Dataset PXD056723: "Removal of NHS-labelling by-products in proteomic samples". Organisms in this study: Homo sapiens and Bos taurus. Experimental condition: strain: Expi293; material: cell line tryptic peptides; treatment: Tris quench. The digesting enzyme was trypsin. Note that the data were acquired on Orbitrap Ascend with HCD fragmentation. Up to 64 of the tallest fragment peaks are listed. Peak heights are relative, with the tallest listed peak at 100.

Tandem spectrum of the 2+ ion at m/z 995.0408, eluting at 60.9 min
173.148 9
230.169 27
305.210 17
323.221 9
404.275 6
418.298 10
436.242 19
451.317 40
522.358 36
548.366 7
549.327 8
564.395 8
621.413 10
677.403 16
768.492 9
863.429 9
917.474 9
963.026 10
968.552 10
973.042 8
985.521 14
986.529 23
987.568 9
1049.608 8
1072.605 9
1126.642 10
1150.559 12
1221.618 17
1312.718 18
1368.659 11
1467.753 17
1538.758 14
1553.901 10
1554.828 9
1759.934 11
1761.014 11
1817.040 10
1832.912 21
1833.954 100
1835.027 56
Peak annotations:
mz,ion
451.32,y1
522.36,y2
768.49,y4
1126.64,y8
1312.72,y10
677.40,b3
1150.56,b8
1221.62,b9
1368.66,b10
1467.75,b11
1538.76,b12
986.53,parent-17(2+)
Best hit: (+304.21)-MLQGESAEAFVAK(+304.21)
Reliability: 98%
Runners-up: -
Modified residues: a TMTpro tag on the N-terminus and a TMTpro tag on K13 | Error: -11.4 ppm | Cleavages seen: 7 of 12 | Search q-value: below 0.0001 | Source protein: U3 small nucleolar RNA-associated protein 6 homolog (UTP6, Q9NYH9) | Residues: 576-588 | Measured neutral mass: 1988.067 Da